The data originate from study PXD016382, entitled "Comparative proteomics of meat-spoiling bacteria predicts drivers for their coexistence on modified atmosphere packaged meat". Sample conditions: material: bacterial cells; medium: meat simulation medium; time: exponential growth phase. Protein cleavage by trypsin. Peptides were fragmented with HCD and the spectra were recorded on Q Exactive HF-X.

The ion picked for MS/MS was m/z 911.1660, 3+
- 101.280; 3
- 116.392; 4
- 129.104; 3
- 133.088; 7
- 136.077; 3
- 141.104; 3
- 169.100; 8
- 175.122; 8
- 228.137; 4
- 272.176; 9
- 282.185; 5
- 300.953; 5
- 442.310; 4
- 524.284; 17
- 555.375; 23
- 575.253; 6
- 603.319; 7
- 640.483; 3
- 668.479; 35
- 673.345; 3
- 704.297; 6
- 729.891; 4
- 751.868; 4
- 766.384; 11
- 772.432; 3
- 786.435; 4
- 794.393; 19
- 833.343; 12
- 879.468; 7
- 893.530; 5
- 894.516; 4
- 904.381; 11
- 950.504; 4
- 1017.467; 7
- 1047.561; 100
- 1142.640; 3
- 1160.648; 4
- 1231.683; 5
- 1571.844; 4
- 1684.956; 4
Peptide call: KVTILIPAYNEEEAIPALYAELDR (probable)
Molecular formula: C125H199N29O39
Precursor mass error: +10.3 ppm
Backbone bonds with an ion: 10 of 23
Precursor neutral mass: 2730.476 Da
Fragment ions: 136.077 -> imm. Y, 141.104 -> int PA-CO, 169.100 -> int PA, 175.122 -> y(1), 282.185 -> int IPA, 442.310 -> b(4), 524.284 -> y(9)++, 575.253 -> int PAYNE, 603.319 -> y(5), 640.483 -> a(6), 668.479 -> b(6), 704.297 -> int PAYNEE, 766.384 -> y(6), 786.435 -> b(14)++, 879.468 -> y(7), 950.504 -> y(8), 1047.561 -> y(9), 1142.640 -> y(10)-H2O, 1160.648 -> y(10), 1231.683 -> y(11), 1571.844 -> b(14)